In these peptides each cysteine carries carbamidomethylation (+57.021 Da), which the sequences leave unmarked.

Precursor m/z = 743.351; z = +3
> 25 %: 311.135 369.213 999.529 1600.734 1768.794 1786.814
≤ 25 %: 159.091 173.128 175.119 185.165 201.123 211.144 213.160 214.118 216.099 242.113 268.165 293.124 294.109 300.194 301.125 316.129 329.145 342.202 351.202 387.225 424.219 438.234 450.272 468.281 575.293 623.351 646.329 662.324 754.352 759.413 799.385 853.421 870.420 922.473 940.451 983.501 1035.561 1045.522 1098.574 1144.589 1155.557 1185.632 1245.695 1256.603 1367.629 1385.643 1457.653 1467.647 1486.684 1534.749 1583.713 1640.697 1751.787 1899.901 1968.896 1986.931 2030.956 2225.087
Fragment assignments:
- 438.23: y3
- 575.29: y4
- 662.32: y5
- 799.39: y6
- 870.42: y7
- 983.50: y8
- 1155.56: y10
- 1256.60: y11
- 1385.64: y12
- 1486.68: y13
- 1600.73: y14
- 1786.81: y15
- 1899.90: y16
- 1986.93: y17
- 242.11: b2
- 329.15: b3
- 1367.63: y12-H2O
- 1583.71: y14-NH3
- 1768.79: y15-H2O
- 311.14: b3-H2O
- 424.22: b4-H2O
- 214.12: a2
- 173.13: internal SI-CO
- 201.12: internal SI
- 216.10: internal NT
- 300.19: internal VSI
- 159.09: imm W
Leading candidate: (fo)-NVSIWNTETGDLAHSHYQK, probable
Modified residues: formylation on the N-terminus; Chemical formula: C97H142N28O33; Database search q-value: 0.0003; Observed mass: 2227.031 Da; Residues the ladder does not order: N1-V2, G10-D11, Y17-K19

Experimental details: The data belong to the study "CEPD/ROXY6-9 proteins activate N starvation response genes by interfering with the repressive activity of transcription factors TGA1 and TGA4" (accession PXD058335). Sample from Arabidopsis thaliana. Digested with trypsin. The data come from Q Exactive HF. The software merged each recognised isotope cluster into one peak at charge 1.